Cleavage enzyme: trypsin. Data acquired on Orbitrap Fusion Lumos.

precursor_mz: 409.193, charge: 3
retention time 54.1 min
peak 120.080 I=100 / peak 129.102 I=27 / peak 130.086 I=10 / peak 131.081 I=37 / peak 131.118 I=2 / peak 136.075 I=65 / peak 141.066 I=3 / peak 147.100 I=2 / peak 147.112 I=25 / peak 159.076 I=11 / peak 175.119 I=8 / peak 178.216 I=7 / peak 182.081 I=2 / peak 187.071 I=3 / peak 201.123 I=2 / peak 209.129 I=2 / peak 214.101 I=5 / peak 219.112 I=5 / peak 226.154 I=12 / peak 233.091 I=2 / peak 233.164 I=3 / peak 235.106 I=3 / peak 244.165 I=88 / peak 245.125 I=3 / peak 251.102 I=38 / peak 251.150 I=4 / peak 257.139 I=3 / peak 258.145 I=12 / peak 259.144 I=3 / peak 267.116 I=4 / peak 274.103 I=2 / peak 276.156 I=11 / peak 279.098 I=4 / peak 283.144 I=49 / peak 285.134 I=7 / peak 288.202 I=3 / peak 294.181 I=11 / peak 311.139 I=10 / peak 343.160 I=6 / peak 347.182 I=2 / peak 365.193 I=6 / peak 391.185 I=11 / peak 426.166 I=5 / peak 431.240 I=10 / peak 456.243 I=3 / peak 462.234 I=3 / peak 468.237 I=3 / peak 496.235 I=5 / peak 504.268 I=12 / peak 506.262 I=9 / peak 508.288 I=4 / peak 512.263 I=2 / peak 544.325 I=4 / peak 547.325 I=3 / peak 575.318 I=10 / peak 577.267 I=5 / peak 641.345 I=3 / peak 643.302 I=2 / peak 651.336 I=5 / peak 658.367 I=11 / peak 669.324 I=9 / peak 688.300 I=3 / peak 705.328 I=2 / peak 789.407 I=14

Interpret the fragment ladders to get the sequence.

Since the precursor at m/z 409.193 has charge 3+, its neutral mass is 1224.557 Da.

y series, reading in from the C-terminus, initial value water plus a proton (19.018):
y1 147.112: +128.094 = K
y2 294.181: +147.069 = F
y3 431.240: +137.059 = H
y4 544.325: +113.085 = L/I
y5 658.367: +114.042 = N
y6 789.407: +131.040 = M
Last y ion to whole peptide (MH+): 436.16 = a gap (residues unknown)

The b ions, taken from the N-terminus, build up from a proton (1.007):
b2 159.076: +158.069 = a mass that would fit A + S, or G + T
b3 274.103: +115.027 = D

Across the two ladders, b 274.103 to the complement of y 789.407: 163.06 = Y

What the steps support is [158.069 Da]DYMNLHFK; they leave the rest open. Read L as L or I.

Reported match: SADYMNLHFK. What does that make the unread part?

Gap 158.069 -> SA (158.069)
The whole peptide comes to 1224.560 Da, against 1224.557 measured.

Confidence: near certain
Identified fragments: 120.080 imm(F); 129.102 y1-H2O; 130.086 y1-NH3; 131.081 a2; 136.075 imm(Y); 141.066 b2-H2O; 147.112 y1; 159.076 b2; 187.071 int(AD); 251.102 int(DY-CO); 251.150 int(LH); 257.139 int(HF-CO); 274.103 b3; 279.098 int(DY); 285.134 int(HF); 294.181 y2; 365.193 int(NLH); 431.240 y3; 496.235 int(MNLH); 512.263 int(NLHF); 544.325 y4; 641.345 y5-NH3; 658.367 y5; 789.407 y6